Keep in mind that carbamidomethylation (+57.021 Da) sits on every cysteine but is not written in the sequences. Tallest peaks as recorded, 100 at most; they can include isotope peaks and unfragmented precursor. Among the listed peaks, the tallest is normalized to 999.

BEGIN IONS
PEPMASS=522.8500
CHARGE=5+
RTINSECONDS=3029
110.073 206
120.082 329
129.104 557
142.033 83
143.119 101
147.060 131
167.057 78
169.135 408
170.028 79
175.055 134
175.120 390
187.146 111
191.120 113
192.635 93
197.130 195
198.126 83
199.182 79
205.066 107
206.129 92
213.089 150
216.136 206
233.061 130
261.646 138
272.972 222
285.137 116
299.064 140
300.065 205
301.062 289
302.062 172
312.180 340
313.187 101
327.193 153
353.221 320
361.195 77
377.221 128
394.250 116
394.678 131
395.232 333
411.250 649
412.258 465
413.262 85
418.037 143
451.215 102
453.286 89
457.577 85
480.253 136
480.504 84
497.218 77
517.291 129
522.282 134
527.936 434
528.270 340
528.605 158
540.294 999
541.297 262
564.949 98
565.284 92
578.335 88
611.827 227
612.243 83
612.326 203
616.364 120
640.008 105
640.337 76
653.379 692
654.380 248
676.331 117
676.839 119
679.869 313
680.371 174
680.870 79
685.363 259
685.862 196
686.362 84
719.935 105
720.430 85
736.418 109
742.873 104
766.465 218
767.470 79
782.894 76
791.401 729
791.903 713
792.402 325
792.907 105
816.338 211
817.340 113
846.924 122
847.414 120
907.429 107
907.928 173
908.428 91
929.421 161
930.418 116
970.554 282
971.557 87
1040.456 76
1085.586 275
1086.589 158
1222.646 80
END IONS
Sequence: SKPVPCACEPDFHDGFLLEVHR
Est. probability: 90%
Precursor mass error: -0.7 ppm | Bonds covered: 13 of 21 | Protein: Centrosomal protein of 76 kDa (CEP76, Q8TAP6) | Position in protein: 149-170 | Protein's organism: Homo sapiens | Precursor neutral mass: 2609.214 Da
Fragment ions:
* 175.120 = y1
* 312.180 = y2
* 411.250 = y3
* 206.129 = y3^2
* 540.294 = y4
* 653.379 = y5
* 327.193 = y5^2
* 766.465 = y6
* 970.554 = y8
* 1085.586 = y9
* 1222.646 = y10
* 611.827 = y10^2
* 685.363 = y11^2
* 742.873 = y12^2
* 791.401 = y13^2
* 527.936 = y13^3
* 216.136 = b2
* 522.282 = y4-H2O
* 261.646 = y4-H2O^2
* 782.894 = y13-NH3^2
* 846.924 = y14-H2O^2
* 847.414 = y14-NH3^2
* 198.126 = b2-H2O
* 394.250 = b4-H2O
* 395.232 = b4-NH3
* 169.135 = internal PV-CO
* 197.130 = internal PV
* 213.089 = internal PD
* 285.137 = internal FH
* 497.218 = internal PDFH
* 612.243 = internal PDFHD
* 110.073 = imm(H)
* 120.082 = imm(F)
* 313.187 = y2 M+1
* 528.270 = y13^3 M+1
* 528.605 = y13^3 M+2
* 541.297 = y4 M+1
* 612.326 = y10^2 M+1
* 654.380 = y5 M+1
* 685.862 = y11^2 M+1
* 686.362 = y11^2 M+2
* 767.470 = y6 M+1
* 791.903 = y13^2 M+1
* 792.402 = y13^2 M+2
* 792.907 = y13^2 M+3
* 971.557 = y8 M+1
* 1086.589 = y9 M+1

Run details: The sample comes from Homo sapiens. The protease here was trypsin. Note that fragmentation was by HCD.